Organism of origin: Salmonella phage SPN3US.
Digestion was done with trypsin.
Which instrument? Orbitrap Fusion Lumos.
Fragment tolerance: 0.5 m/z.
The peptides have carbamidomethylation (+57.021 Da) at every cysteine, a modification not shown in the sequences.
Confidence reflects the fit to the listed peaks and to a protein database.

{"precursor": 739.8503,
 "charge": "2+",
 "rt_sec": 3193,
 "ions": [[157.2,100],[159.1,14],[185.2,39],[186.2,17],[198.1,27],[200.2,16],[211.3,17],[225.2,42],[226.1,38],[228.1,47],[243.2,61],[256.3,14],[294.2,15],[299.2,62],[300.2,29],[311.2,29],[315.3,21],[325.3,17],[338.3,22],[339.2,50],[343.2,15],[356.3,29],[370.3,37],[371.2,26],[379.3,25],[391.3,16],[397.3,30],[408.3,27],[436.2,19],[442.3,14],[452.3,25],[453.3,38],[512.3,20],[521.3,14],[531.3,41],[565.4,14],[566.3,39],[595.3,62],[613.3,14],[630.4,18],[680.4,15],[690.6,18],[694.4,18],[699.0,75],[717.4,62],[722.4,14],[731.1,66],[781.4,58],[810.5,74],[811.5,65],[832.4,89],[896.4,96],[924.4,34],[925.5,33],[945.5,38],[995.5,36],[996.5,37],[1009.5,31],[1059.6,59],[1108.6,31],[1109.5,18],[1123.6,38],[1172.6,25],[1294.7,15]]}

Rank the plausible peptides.
QNLNIDSVSEM[Oxidation]RG (99%)

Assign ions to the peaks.
896.4 y(8); 731.1 parent-H2O^2; 595.3 y(5); 243.2 b(2); 781.4 y(7); 339.2 b(3)-NH3; 225.2 b(2)-H2O; 566.3 b(5)-NH3; 453.3 b(4)-NH3; 1123.6 y(10); 1009.5 y(9); 356.3 b(3); 379.3 y(3); 452.3 b(4)-H2O; 338.3 b(3)-H2O; 694.4 y(6); 391.3 y(7)^2; 680.4 b(6)-H2O; 565.4 b(5)-H2O; 442.3 a(4)